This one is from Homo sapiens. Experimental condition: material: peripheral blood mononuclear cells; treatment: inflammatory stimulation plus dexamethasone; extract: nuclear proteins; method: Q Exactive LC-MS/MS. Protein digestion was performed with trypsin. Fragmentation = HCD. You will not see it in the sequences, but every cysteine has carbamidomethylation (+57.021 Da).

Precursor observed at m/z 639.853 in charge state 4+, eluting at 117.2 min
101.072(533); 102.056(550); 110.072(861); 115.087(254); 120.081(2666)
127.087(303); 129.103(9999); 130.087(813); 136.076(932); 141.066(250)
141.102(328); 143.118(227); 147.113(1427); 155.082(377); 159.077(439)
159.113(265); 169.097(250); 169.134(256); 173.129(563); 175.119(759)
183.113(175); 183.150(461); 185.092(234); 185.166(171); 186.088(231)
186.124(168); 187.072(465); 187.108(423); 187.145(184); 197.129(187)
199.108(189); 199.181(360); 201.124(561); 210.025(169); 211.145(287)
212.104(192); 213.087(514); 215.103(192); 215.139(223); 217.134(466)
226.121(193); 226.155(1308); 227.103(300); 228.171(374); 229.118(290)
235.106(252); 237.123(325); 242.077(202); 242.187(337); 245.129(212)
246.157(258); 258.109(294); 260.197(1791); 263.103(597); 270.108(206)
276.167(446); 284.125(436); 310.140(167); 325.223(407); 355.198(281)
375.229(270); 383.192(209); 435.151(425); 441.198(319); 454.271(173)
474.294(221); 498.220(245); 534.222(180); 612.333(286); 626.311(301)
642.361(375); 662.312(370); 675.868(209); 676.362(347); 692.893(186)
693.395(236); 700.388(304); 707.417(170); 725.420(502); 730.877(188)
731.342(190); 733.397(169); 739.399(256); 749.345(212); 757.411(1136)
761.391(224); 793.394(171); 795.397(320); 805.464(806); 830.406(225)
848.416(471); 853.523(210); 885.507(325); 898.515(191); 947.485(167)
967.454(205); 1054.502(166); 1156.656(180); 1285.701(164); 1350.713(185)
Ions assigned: 102.056 -> E immonium; 120.081 -> F immonium; 129.103 -> y1-18; 130.087 -> y1-17; 147.113 -> y1; 211.145 -> b2-17; 228.171 -> b2; 242.187 -> y2-18; 260.197 -> y2; 284.125 -> int. GPE; 325.223 -> int. VPK; 375.229 -> y3; 383.192 -> b4-17; 435.151 -> int. GDFD; 441.198 -> int. PEVD; 474.294 -> y4; 612.333 -> int. PKVEGT; 662.312 -> b6; 692.893 -> y13^2+; 693.395 -> y13^2+ isotope; 700.388 -> y6; 739.399 -> y7-18; 757.411 -> y7; 761.391 -> b7; 805.464 -> y15^2+; 830.406 -> b8-18; 848.416 -> b8; 885.507 -> y8; 898.515 -> y17^2+; 947.485 -> b9; 1156.656 -> y11; 1285.701 -> y12
Candidates, best first:
- VKGDFDVSVPKVEGTLKGPEVDLK 99%
Chemical formula: C115H190N28O37
Theoretical neutral mass: 2555.3847 Da
Bond coverage: 15 of 23
Organism: Homo sapiens
Measured neutral mass: 2555.383 Da
Residues whose order the peaks leave open: V1-K2, G3-D6, P10-K11, G14-L16, P19-E20